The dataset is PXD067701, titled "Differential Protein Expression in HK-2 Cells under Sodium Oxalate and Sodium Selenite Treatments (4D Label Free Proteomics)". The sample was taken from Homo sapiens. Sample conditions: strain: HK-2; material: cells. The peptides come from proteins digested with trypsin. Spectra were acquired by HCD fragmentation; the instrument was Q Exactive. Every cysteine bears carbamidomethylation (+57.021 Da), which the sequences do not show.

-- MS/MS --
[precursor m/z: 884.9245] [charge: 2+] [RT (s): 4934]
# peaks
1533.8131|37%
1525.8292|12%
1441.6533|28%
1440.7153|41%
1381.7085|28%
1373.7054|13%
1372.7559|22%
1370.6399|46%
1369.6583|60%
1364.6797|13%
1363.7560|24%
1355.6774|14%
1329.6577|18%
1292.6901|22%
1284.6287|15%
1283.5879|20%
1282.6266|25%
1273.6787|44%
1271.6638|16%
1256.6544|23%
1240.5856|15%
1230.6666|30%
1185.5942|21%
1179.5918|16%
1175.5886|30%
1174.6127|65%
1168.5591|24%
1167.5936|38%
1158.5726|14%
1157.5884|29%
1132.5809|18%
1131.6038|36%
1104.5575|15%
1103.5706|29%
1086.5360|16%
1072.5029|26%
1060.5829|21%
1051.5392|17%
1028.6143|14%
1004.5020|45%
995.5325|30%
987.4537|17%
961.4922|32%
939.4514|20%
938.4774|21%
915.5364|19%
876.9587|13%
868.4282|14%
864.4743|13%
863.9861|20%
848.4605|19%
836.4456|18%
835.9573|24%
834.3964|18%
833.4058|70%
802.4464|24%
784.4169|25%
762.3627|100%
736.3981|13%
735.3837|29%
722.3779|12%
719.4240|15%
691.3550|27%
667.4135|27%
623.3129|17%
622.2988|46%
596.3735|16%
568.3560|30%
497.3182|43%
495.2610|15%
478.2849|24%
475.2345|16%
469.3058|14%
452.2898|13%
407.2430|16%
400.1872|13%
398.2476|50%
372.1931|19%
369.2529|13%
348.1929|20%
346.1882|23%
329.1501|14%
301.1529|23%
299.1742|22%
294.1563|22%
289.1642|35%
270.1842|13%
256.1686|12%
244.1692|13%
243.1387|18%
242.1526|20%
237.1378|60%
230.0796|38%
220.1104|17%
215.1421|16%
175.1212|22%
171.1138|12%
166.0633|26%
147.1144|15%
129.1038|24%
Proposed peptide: GGDVASDGDFLIFEGNR (confident)
Elemental formula: C76H113N21O28
Precursor mass error: +15.9 ppm
Organism: Homo sapiens
Termini: one end was not made by the enzyme
Order not shown by the fragments: G1-D3, G8-D9
Annotation: 1369.6583 (y12), 622.2988 (y5), 1440.7153 (y13), 230.0796 (b3), 1167.5936 (y10), 289.1642 (y2), 995.5325 (y8), 735.3837 (y6), 1282.6266 (y11), 346.1882 (y3), 301.1529 (a4), 175.1212 (y1), 372.1931 (a5), 848.4605 (y7), 475.2345 (y4), 329.1501 (b4), 400.1872 (b5)